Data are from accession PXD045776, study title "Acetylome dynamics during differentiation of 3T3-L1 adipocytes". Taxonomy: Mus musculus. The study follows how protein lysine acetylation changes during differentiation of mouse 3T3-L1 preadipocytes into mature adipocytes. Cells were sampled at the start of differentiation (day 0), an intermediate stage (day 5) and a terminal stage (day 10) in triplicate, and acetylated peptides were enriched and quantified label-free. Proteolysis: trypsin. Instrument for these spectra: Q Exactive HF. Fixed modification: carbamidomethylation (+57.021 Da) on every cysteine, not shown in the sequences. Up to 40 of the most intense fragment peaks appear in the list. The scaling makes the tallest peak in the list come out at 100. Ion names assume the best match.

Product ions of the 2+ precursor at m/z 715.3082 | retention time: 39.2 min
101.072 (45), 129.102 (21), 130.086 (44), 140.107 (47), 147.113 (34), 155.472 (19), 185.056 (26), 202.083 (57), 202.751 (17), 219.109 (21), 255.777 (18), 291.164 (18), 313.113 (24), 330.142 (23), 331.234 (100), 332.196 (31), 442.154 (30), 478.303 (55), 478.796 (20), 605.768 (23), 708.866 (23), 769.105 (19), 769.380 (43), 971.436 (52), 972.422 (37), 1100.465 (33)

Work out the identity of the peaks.
y1 147.113
y2 331.234
y3 478.303
y5 769.380
y7 971.436
y8 1100.465
b2 202.083
b3 330.142
y1-H2O 129.102
y1-NH3 130.086
y9-H2O++ 605.768
b2-NH3 185.056
b3-NH3 313.113
b4-NH3 442.154
int(FK[Propionyl]) 332.196
immonium Q 101.072

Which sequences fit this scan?
SNQESDCMFK[Propionyl]K, probability 90%

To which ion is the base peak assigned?
The signal at m/z 331.234 corresponds to y2, namely the last 2 residues (KK), charge 1+.

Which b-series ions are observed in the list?
b2 and b3.

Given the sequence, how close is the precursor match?
Using the theoretical m/z of 715.3080, one obtains an error of +0.3 ppm.